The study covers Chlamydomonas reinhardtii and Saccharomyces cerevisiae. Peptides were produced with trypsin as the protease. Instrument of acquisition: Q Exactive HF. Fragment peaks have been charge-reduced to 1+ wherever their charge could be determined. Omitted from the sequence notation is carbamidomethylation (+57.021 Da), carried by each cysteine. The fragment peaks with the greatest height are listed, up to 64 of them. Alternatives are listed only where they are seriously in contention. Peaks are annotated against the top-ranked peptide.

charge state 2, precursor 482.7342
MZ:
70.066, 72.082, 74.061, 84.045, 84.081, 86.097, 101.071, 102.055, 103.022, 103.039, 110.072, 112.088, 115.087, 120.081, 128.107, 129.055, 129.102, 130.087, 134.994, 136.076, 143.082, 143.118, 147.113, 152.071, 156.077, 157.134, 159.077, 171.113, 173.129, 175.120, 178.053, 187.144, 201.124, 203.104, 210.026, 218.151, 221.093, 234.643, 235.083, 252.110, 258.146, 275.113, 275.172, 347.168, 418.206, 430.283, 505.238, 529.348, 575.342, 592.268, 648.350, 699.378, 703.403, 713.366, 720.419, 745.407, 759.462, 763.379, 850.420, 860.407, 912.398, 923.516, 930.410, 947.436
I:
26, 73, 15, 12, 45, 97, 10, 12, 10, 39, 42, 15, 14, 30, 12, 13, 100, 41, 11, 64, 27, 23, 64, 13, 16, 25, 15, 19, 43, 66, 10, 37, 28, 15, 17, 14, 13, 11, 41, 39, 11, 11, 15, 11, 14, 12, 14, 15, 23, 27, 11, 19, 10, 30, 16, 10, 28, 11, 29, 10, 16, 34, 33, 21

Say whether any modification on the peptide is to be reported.
No, nothing to report.

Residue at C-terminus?
K (lysine).

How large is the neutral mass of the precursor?
M = (m/z − 1.00728) × 2 = 963.454 Da.

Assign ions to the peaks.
{"84.08": "Imm-K-NH3", "110.07": "Imm-H", "120.08": "Imm-F", "129.10": "y1-H2O", "130.09": "y1-NH3", "147.11": "y1", "201.12": "y2-NH3", "218.15": "y2", "235.08": "b2-NH3", "252.11": "b2", "258.15": "y3-NH3", "275.17": "y3", "713.37": "y7", "850.42": "y8"}

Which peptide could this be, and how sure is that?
{"NHGSFFGAK": 0.99}

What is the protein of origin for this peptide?
PAB1-binding protein 1 (PBP1, P53297, Saccharomyces cerevisiae), residues 476 to 484.

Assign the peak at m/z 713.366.
At m/z 713.366: y7, corresponding to the last 7 residues (GSFFGAK), charge 1+.